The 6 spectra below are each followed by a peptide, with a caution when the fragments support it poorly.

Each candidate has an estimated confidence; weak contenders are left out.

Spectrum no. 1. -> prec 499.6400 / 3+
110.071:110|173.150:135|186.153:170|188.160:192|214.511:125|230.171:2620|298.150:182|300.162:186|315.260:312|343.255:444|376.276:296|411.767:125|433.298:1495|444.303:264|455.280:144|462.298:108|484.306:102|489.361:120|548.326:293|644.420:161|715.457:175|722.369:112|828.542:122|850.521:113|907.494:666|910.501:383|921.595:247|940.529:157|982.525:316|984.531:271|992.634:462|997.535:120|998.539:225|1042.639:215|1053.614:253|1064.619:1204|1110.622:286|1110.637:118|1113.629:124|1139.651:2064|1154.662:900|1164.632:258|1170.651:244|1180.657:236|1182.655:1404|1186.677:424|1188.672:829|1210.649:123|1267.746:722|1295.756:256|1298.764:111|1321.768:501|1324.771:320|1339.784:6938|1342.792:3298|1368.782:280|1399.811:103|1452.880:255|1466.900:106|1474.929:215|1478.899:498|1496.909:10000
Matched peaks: y1 376.276, y2 433.298, y7 940.529, y8 1053.614, y9 1154.662, b1 343.255, b2 444.303, b4 644.420, b5 715.457, b6 828.542, b8 1064.619, a1 315.260, p 1496.909, whole tag 230.171
Ranking: {"(+229.16)-LTLSALVDGK(+229.16) with a sodium ion in place of a proton (+21.982 Da); the site is not settled": "40%"}

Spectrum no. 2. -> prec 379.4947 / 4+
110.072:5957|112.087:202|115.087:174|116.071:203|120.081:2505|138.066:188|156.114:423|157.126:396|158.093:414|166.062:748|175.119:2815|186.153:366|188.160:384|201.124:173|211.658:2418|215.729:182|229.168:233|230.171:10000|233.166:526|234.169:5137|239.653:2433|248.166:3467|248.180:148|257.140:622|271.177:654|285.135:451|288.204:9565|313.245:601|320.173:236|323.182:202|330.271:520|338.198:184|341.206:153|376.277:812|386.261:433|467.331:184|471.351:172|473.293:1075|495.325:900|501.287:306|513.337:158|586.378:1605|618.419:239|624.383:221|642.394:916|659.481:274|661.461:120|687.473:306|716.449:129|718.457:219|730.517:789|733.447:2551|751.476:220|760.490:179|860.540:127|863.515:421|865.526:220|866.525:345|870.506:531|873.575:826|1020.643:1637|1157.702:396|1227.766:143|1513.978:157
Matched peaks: y1 175.119, y2 288.204, y4 760.490, y5 873.575, y6 1020.643, y7 1157.702, b2 495.325, b2(2+) 248.166, b3 642.394, b6 1227.766, y1-NH3 158.093, y2-NH3 271.177, b2-NH3(2+) 239.653, b3-H2O 624.383, a1 330.271, a2 467.331, internal HF-CO 257.140, internal HF 285.135, internal IK(+229.16) 471.351, internal K(+229.16)D 473.293, internal IK(+229.16)D 586.378, internal FIK(+229.16) 618.419, internal FIK(+229.16)D 733.447, immonium H 110.072, immonium R-NH3 112.087, immonium F 120.081, whole tag 230.171
Ranking: {"(+229.16)-KHFIK(+229.16)DIR": "80%", "K(+229.16)HFIK(+229.16)DIR": "15%"}
Protein match: CCAAT/enhancer-binding protein zeta (CEBPZ, Q03701) | Protein's organism: Homo sapiens

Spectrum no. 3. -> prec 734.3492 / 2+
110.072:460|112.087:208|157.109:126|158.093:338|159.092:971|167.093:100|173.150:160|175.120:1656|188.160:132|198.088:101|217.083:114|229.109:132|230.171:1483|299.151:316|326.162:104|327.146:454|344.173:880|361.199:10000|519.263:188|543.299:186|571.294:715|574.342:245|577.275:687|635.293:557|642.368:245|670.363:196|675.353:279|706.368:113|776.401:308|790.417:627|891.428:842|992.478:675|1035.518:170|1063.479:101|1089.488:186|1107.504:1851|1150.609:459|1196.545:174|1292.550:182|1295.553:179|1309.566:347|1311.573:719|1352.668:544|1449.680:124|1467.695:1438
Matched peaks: y1 175.120, y2 361.199, y4 577.275, y7 1150.609, y9 1352.668, b4 675.353, b5 776.401, b6 891.428, b7 992.478, b8 1107.504, y1-H2O 157.109, y1-NH3 158.093, y2-NH3 344.173, b8-H2O 1089.488, p 1467.695, internal TD 217.083, internal DK(+229.16)T 574.342, immonium R-NH3 112.087, immonium W 159.092, whole tag 230.171
Ranking: {"DSDK(+229.16)TDTDWR": "99%"}
Mods: a TMT 6/10/11-plex tag on K4 | Protein match: Eukaryotic translation initiation factor 4B (EIF4B, P23588) | Protein's organism: Homo sapiens

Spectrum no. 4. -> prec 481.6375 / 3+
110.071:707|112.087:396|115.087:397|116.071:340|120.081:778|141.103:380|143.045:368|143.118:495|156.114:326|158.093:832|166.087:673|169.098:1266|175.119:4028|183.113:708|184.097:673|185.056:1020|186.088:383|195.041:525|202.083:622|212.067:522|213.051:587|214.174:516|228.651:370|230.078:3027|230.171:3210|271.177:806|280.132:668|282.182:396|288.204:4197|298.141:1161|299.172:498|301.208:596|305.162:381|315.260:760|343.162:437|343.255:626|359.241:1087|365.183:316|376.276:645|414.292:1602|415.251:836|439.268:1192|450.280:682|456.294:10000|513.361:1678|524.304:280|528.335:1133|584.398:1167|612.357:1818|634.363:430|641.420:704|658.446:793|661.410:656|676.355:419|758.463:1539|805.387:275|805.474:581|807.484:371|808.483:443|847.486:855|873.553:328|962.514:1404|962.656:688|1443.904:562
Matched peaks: y1 376.276, y3 661.410, y4 758.463, b1 301.208, b2 414.292, b3 513.361, b4 584.398, whole tag 230.171
Ranking: {"(+229.16)-ALVATPGK(+100.02)K(+229.16)": "40%"}

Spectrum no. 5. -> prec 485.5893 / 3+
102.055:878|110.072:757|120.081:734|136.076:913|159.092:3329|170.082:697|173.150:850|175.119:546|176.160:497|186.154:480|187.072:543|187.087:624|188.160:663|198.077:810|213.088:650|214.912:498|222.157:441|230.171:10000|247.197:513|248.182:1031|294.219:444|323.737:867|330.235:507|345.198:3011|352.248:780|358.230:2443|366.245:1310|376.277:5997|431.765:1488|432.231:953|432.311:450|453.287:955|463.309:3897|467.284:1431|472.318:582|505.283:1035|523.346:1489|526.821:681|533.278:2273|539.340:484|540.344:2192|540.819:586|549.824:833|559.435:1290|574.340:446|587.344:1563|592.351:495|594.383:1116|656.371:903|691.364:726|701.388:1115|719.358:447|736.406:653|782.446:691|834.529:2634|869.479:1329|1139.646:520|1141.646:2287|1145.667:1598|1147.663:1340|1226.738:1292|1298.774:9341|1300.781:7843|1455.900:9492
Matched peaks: y1 376.277, y2 463.309, y3 592.351, y5 736.406, b1 345.198, b2 432.231, b3 533.278, b4 719.358, y3-H2O 574.340, a3 505.283, a4 691.364, immonium E 102.055, immonium W 159.092, whole tag 230.171
Ranking: {"(+229.16)-N(+0.98)STWSGESK(+229.16)": "99%"}
Mods: a TMT 6/10/11-plex tag on the N-terminus, deamidation on N1 and a TMT 6/10/11-plex tag on K9 | Protein match: Nucleolin (NCL, P19338) | Protein's organism: Homo sapiens

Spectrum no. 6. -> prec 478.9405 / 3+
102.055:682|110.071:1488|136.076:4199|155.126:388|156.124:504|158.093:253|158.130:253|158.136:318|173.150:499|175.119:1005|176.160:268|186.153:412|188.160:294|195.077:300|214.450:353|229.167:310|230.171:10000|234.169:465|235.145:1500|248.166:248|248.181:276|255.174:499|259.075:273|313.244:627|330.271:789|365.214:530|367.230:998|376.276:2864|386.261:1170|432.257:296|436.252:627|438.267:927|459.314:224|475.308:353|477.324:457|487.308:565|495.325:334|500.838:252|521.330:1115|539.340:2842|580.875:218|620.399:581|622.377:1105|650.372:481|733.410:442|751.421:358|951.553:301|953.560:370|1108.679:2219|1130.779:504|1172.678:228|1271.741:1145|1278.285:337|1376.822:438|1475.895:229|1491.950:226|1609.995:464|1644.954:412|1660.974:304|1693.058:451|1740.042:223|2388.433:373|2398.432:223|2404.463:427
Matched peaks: y1 376.276, y2 539.340, y5 1172.678, b3 620.399, y2-H2O 521.330, y3-CH4SO 622.377, y4-CH4SO 751.421, y5-CH4SO 1108.679, y6-CH4SO 1271.741, a2 235.145, internal YK(+229.16)E 650.372, immonium E 102.055, immonium Y 136.076, whole tag 230.171
Ranking: {"VYK(+229.16)EM(+15.99)YK(+229.16)": "98%"}
Mods: a TMT 6/10/11-plex tag on K3, oxidation on M5 and a TMT 6/10/11-plex tag on K7

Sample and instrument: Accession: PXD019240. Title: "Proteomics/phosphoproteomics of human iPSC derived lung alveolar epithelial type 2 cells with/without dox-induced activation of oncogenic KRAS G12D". The sample derives from Homo sapiens. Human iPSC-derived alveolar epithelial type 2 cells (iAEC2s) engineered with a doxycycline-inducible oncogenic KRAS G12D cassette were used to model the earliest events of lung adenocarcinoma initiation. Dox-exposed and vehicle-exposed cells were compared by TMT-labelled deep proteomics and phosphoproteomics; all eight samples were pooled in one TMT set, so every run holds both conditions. The enzyme used for digestion was trypsin. The data come from Q Exactive HF-X. The peak lists were processed by MaxQuant, which moves fragments of known charge to their 1+ m/z.